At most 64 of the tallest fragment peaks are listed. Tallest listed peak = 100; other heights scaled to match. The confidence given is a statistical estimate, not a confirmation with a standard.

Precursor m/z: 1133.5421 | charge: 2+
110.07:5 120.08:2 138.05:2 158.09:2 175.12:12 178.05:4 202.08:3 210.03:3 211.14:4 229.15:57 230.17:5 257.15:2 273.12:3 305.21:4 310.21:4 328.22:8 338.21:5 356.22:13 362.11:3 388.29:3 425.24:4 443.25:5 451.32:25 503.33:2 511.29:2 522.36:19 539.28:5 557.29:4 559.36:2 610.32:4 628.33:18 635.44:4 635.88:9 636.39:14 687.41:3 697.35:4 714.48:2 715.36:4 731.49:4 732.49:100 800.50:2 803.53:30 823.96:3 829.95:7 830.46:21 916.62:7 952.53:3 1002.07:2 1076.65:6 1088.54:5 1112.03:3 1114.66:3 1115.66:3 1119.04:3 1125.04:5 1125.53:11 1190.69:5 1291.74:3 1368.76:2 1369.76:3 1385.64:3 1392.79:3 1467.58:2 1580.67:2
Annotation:
ion	m/z
y1	175.12
y5	559.36
y6	687.41
y7	800.50
y10	1114.66
y11^2+	635.88
y14^2+	829.95
b2	202.08
b3	362.11
y1-NH3	158.09
y12-NH3	1368.76
y11^2+ isotope	636.39
y10 isotope	1115.66
y12-NH3 isotope	1369.76
Hits:
#1 SNC[Carbamidomethyl]MDC[Carbamidomethyl]LDRTNVIQSLLAR - 0.90
Calculated mass: 2265.0664 Da; Matched intensity: 13%; Bond coverage: 9 of 18; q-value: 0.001; Precursor neutral mass: 2265.070 Da; Residues whose order the peaks leave open: S1-N2, M4-D5, C6-D8, T10-V12, S15-A18

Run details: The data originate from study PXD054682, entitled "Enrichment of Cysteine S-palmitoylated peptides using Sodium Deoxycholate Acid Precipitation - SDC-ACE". Organisms in this study: Acyrthosiphon pisum and Mus musculus. The sample: material: tissue membrane protein fraction (pooled TMT mix of six tissues); tmt channels: kidney, heart, brain, liver, brown adipose tissue, white adipose tissue (2 replicates each), tissue mixture; extract: SDC-ACE enriched de-palmitoylated peptides; method: TMTpro labelling, high pH RP fractionation, Orbitrap Exploris 480, HCD; fraction: high pH fraction 04. The peptides result from digestion with trypsin. The spectra were recorded with HCD fragmentation.